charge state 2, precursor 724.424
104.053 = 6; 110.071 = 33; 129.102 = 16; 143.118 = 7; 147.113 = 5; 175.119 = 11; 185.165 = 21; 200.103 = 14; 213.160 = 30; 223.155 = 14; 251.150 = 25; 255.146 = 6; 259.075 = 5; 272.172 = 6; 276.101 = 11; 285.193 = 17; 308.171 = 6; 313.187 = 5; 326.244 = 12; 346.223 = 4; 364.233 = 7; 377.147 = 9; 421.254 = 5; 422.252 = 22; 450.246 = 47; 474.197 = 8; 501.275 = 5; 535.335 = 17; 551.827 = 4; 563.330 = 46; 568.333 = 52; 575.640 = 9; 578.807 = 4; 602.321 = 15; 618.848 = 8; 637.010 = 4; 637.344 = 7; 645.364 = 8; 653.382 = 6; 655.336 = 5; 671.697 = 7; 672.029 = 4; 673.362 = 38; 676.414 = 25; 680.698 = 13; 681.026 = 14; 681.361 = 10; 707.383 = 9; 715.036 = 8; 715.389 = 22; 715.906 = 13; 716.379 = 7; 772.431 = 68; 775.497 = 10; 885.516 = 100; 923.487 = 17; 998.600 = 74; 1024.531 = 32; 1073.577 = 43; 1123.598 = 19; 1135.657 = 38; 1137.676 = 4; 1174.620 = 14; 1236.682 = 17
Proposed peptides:
1. AAGIHLIVATQTPR: very strong
Monoisotopic mass: 1446.8307 Da; Intensity explained: 68%; Cleavages seen: 11 of 13; Protein match: Cell divisionFtsK/SpoIIIE (Amuc_2076, B2UPB4); Protein positions: 638-651; Neutral mass: 1446.833 Da
Matched peaks:
110.071	immonium H
175.119	y_1
185.165	int(IV-CO)
200.103	b_3
213.160	int(IV)
223.155	int(IH-CO)
251.150	int(IH)
255.146	y_2-NH3
272.172	y_2
285.193	a_4
308.171	int(GIH)
313.187	b_4
326.244	int(LIV)
364.233	int(IHL)
421.254	int(GIHL)
422.252	a_5
450.246	b_5
501.275	y_4
535.335	a_6
563.330	b_6
568.333	y_10++
602.321	y_5
653.382	y_12++
673.362	y_6
676.414	b_7
715.906	prec-NH3++
772.431	y_7
885.516	y_8
998.600	y_9
1135.657	y_10

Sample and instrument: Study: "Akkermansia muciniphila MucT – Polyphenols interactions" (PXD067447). The sample derives from Akkermansia muciniphila ATCC BAA-835. Sample details: strain: MucT (ATCC BAA-835); material: cells; medium: basal medium; treatment: vehicle control; time: 12 h. Proteolytic enzyme: trypsin. Acquired on Orbitrap Exploris 480 with HCD.